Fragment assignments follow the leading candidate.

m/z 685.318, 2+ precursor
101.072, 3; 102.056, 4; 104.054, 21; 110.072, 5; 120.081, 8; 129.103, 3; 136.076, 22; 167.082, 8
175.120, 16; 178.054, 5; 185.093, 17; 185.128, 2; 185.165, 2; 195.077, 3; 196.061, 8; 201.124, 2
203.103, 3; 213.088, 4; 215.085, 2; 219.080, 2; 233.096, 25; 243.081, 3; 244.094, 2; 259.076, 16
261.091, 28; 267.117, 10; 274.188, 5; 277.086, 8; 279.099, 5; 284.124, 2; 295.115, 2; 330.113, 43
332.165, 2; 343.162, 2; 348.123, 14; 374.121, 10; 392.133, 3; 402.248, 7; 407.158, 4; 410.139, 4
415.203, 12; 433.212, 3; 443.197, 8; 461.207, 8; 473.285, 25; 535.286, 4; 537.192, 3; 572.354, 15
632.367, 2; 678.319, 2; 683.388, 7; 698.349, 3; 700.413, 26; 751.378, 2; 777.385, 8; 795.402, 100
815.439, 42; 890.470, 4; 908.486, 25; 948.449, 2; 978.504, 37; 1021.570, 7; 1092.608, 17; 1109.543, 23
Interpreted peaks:
815.44 → y7
978.50 → y8
261.09 → b2
700.41 → y6
473.29 → y4
233.10 → a2
1109.54 → y9
136.08 → immonium Y
104.05 → immonium M
175.12 → y1
572.35 → y5
374.12 → b3-H2O
683.39 → y6-NH3
402.25 → y3
274.19 → y2
279.10 → internal YD
410.14 → internal MYD
407.16 → internal YDQ
102.06 → a1
392.13 → b3
243.08 → b2-H2O
101.07 → immonium Q
244.09 → internal DQ
343.16 → internal DQV
Candidates, best first:
#1 EMMYDQVAQVR - almost certain, 99%
Formula: C57H92N16O19S2
Monoisotopic mass: 1368.6166 Da
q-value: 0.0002
Species: Streptomyces rimosus
Order not shown by the fragments: E1-M2

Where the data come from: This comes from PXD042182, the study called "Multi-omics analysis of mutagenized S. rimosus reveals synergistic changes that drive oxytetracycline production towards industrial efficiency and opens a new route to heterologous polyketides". The origin of the sample is Streptomyces rimosus subsp. rimosus. Sample details: material: cells. Digestion enzyme: trypsin. Measured on Q Exactive HF. Note that fragments of known charge are reported as if singly charged.